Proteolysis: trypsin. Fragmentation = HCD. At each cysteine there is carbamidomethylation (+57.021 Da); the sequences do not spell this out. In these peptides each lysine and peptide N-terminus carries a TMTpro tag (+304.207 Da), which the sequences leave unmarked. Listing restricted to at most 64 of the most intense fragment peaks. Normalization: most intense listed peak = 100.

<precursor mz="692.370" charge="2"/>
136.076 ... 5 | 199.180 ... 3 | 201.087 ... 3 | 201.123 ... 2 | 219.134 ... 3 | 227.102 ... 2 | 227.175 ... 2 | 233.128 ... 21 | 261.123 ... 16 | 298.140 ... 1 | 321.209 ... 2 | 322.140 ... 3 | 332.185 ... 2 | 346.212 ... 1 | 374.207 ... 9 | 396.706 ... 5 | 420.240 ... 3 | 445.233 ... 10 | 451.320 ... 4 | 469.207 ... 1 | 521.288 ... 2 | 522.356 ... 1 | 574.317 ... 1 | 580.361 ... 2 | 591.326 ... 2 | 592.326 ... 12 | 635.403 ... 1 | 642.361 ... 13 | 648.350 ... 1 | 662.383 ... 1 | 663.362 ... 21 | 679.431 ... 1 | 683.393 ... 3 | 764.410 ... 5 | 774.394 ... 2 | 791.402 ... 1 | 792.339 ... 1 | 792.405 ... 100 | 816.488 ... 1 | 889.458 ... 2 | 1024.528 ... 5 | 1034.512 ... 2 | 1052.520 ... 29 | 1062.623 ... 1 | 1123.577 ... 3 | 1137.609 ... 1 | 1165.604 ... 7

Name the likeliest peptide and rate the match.
DTAAEPYLLS (0.99)

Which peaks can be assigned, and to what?
792.405 [b5+], 1052.520 [b7+], 663.362 [b4+], 233.128 [internal PY-CO], 261.123 [internal PY], 592.326 [b3+], 374.207 [internal PYL], 1165.604 [b8+], 136.076 [imm Y], 764.410 [a5+], 1024.528 [a7+], 199.180 [internal LL-CO], 420.240 [b1+], 219.134 [y2+], 201.087 [internal AE], 889.458 [b6+], 1034.512 [b7-H2O+], 227.175 [internal LL], 774.394 [b5-H2O+], 521.288 [b2+], 227.102 [internal EP], 201.123 [y2-H2O+], 574.317 [b3-H2O+], 298.140 [internal AEP], 1137.609 [a8+]

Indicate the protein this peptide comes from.
Protein diaphanous homolog 2 (Diaph2, O70566), residues 417 to 426.

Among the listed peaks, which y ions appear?
y2.

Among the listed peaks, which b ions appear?
b1, b2, b3, b4, b5, b6, b7 and b8.

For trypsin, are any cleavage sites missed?
None.